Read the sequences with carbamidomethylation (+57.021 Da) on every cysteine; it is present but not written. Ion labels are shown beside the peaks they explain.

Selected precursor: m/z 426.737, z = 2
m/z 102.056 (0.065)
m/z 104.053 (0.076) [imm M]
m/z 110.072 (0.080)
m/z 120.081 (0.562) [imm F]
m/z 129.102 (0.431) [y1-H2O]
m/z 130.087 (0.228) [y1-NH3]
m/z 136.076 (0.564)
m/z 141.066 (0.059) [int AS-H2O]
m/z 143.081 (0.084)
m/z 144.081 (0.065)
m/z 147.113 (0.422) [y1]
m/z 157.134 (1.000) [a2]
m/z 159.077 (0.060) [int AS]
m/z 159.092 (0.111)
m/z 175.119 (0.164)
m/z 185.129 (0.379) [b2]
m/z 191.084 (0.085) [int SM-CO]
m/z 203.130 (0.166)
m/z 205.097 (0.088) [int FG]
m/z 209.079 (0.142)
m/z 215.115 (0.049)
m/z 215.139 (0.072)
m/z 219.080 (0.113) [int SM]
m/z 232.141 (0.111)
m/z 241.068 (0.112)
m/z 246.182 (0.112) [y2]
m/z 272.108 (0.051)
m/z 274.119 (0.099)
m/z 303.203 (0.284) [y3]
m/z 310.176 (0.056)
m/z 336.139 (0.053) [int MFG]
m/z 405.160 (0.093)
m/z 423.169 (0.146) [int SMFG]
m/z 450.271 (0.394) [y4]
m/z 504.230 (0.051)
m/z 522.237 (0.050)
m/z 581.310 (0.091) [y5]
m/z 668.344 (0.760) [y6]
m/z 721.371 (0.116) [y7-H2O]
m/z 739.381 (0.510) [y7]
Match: LASMFGVK
Est. probability: 99%
Molecular formula: C39H65N9O10S
Calculated monoisotopic mass: 851.4575 Da
Explained intensity: 73%
Bond coverage: 7 of 7
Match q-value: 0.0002
Protein match: Galectin-3-binding protein (LG3BP, B5X3W8)
Location: 258-265
Protein's organism: Salmo salar
Precursor neutral mass: 851.459 Da
Order taken from the database: none

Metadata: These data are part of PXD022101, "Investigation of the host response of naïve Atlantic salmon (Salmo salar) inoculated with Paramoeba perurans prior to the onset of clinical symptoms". The analysed material came from Salmo salar. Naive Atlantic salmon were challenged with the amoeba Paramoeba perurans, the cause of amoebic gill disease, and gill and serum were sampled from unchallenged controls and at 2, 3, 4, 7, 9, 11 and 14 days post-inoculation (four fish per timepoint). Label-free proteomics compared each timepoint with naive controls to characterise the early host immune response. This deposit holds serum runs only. Experimental condition: material: blood serum. Digestion: trypsin. Fragmentation by HCD; spectra measured on Q Exactive.